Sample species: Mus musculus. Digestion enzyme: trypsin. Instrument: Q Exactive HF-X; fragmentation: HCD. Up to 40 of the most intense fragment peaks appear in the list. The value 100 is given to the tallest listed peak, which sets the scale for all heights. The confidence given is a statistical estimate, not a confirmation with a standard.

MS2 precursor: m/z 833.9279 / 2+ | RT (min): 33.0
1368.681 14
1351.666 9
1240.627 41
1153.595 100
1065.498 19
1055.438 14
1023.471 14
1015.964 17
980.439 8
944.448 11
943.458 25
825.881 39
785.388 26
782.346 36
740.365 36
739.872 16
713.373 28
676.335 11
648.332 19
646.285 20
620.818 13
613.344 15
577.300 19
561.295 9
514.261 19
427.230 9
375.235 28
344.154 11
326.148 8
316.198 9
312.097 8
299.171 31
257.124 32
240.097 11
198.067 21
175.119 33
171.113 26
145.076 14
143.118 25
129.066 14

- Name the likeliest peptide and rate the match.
  AVQQSPLSAHSADSIR
Assignment confidence: firm
Close rivals: none found

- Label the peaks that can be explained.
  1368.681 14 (y13)
1351.666 9 (y13-17)
1240.627 41 (y12)
1153.595 100 (y11)
1065.498 19 (none)
1055.438 14 (none)
1023.471 14 (none)
1015.964 17 (none)
980.439 8 (none)
944.448 11 (none)
943.458 25 (y9)
825.881 39 (none)
785.388 26 (y7)
782.346 36 (none)
740.365 36 (y14-17(2+))
739.872 16 (y14-18(2+))
713.373 28 (none)
676.335 11 (y13-17(2+))
648.332 19 (y6)
646.285 20 (none)
620.818 13 (y12(2+))
613.344 15 (none)
577.300 19 (y11(2+))
561.295 9 (y5)
514.261 19 (b5)
427.230 9 (b4)
375.235 28 (y3)
344.154 11 (internal QQS)
326.148 8 (internal QQS-18)
316.198 9 (none)
312.097 8 (none)
299.171 31 (b3)
257.124 32 (internal QQ)
240.097 11 (none)
198.067 21 (none)
175.119 33 (y1)
171.113 26 (b2)
145.076 14 (none)
143.118 25 (a2)
129.066 14 (none)